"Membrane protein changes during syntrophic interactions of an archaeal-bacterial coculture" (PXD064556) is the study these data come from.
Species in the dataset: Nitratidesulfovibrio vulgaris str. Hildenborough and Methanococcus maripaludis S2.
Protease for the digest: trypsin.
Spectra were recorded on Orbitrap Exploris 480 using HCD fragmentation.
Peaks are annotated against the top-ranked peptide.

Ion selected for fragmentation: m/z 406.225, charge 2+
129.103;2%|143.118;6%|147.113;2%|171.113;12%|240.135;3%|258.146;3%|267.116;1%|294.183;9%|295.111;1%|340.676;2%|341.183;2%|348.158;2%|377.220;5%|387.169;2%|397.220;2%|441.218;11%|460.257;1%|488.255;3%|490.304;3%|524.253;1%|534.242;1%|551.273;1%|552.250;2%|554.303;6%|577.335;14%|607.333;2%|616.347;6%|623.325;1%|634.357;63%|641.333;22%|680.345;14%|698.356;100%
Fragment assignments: y1 +K (147.113); y2 +F (294.183); y3 +M[Oxidation] (441.218); y4 +L (554.303); y5 +S (641.333); y6 +G (698.356); b2 +IG (171.113); b3 +S (258.146); y1-H2O (129.103); y3-CH4SO (377.220); y4-CH4SO (490.304); y5-CH4SO (577.335); y5-H2O (623.325); y6-CH4SO (634.357); y6-H2O (680.345); y6-H2O²⁺ (340.676); b3-H2O (240.135); a2 (143.118); precursor-H2O²⁺ (397.220); int(M[Oxidation]F-CO) (267.116); int(M[Oxidation]F) (295.111); int(SLM[Oxidation]) (348.158)
Sequence: IGSLM[Oxidation]FK (firm)
Elemental formula: C37H62N8O10S
Monoisotopic mass: 810.4310 Da
Bonds covered: 6 of 6
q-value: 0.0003
Species: Methanococcus maripaludis